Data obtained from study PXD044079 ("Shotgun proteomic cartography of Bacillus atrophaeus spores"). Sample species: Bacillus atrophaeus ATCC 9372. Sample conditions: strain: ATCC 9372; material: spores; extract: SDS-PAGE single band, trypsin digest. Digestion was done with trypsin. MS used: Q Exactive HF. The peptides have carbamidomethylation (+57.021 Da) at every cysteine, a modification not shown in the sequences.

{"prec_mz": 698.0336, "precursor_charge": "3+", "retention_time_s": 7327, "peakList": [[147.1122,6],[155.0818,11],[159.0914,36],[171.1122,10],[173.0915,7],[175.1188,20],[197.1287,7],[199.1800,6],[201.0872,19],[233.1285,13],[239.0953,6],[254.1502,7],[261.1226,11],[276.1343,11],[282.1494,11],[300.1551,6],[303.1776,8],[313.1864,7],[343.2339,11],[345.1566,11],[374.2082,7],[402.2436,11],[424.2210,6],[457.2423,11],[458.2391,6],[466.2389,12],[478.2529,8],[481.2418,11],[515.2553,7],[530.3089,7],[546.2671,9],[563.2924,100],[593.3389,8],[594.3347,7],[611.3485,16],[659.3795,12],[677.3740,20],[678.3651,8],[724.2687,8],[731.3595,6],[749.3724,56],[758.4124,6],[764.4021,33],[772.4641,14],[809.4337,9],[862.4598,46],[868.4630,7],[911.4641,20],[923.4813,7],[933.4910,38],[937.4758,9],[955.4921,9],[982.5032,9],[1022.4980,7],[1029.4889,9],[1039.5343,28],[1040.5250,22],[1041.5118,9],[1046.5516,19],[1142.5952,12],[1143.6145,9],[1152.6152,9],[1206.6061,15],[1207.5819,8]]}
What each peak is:
y1	175.1188
y4	466.2389
y5	563.2924
y5²⁺	282.1494
y6	749.3724
y7	862.4598
y8	933.4910
y10	1206.6061
y18²⁺	982.5032
b3	313.1864
b7	611.3485
b8	758.4124
y5-NH3	546.2671
y6-H2O	731.3595
y8-H2O²⁺	458.2391
b5-NH3	424.2210
b6-NH3	481.2418
b7-H2O	593.3389
b9-H2O	868.4630
b10-NH3	1029.4889
internal-PG	155.0818
internal-IG	171.1122
internal-FQ	276.1343
internal-CLA	345.1566
immonium W	159.0914
Assignment: QAIGAGLFQCLALWPGFSR [99%]
Modifications: only the fixed ones | Formula: C97H146N26O24S | Monoisotopic mass: 2091.0724 Da | Intensity explained: 52% | Bond coverage: 11 of 18 | Protein: Undecaprenyl-diphosphatase (uppP, A0ABM5M0N4) | Protein positions: 159-177 | Taxon: Bacillus atrophaeus
Probable co-eluting peptide: EAVPYLTYLGAFSFQVQR, 3+, precursor 697.03. Ions: b2 201.0872, b3 300.1551, y2 303.1776, y3 402.2436, y5 677.3740, y6 764.4021, y9 1039.5343, y10 1152.6152